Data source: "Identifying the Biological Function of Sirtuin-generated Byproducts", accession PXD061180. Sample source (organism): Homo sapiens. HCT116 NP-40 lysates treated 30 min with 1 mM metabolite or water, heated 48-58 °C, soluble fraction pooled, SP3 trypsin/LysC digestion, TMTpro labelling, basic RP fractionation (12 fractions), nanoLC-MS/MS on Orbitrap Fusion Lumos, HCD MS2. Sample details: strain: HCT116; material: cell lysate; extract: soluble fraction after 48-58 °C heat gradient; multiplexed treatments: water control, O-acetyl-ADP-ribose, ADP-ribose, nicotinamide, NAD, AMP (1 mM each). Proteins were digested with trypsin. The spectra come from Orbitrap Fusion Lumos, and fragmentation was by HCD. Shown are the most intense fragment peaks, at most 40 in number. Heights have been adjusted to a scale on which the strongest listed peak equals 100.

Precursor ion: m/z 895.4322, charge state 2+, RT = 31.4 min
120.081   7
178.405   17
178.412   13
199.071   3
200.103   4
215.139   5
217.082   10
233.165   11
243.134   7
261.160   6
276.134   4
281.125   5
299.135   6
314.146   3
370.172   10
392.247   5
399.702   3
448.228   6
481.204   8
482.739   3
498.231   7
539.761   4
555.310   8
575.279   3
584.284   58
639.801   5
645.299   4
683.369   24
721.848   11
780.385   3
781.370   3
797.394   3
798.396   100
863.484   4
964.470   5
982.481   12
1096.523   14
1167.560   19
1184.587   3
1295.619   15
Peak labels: {"b1": 392.25, "b2": 555.31, "b3": 683.37, "b4": 798.40, "b6": 982.48, "b7": 1096.52, "b8": 1167.56, "b9": 1295.62, "y2-18": 217.08, "b4-18": 780.39, "b4-17": 781.37, "b6-18": 964.47, "int(AQ)": 200.10, "int(LE-28)": 215.14, "int(FL-28)": 233.17, "int(LE)": 243.13, "int(FL)": 261.16, "int(QF)": 276.13, "int(PSN-18)": 281.13, "int(PSN)": 299.14, "int(NAQ)": 314.15, "int(PSNA)": 370.17, "int(PSNAQ)": 498.23, "int(PSNAQF)": 645.30, "imm(F)": 120.08}
Possible peptides:
1. [TMTpro]-SYQDPSNAQFLES	firm
Modified residues: a TMTpro tag on the N-terminus
Theoretical neutral mass: 1788.8491 Da
Error: +0.4 ppm
Explained intensity: 67%
Source protein: NSFL1 cofactor p47 (NSFL1C, Q9UNZ2)
Location: 200-212